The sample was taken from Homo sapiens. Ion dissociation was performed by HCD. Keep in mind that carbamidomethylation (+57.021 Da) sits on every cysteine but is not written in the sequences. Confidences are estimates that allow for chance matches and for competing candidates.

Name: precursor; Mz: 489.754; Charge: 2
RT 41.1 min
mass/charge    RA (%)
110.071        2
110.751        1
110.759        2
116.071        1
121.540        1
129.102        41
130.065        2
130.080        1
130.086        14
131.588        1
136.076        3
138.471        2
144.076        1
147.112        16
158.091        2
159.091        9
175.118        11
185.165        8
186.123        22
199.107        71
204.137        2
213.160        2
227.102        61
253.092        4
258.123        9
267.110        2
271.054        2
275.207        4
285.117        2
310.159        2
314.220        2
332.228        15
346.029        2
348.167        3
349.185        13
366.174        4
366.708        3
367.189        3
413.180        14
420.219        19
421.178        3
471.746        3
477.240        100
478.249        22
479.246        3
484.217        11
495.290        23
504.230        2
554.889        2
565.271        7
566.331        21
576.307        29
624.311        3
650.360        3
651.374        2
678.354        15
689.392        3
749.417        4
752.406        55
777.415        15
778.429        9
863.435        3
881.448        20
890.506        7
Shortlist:
#1 PEWAYGKK, probability 99%
Elemental formula: C47H67N11O12 | Calculated mass: 977.4971 Da | Share of listed intensity explained: 60% | Bonds covered: 7 of 7 | Protein match: Peptidyl-prolyl cis-trans isomerase FKBP3 (FKBP3, Q00688) | Organism: Homo sapiens | Neutral mass: 977.493 Da
Fragment matches: a2 199.107; b2 227.102; y6 752.406; y1-H2O 129.102; y4 495.290; int GK 186.123; y5 566.331; y7 881.448; int AYGK 420.219; y1 147.112; y3 332.228; b3 413.180; y1-NH3 130.086; int YGK 349.185; b4 484.217; imm. W 159.091; int WA 258.123; y2 275.207; y7-H2O 863.435; imm. Y 136.076; y3-H2O 314.220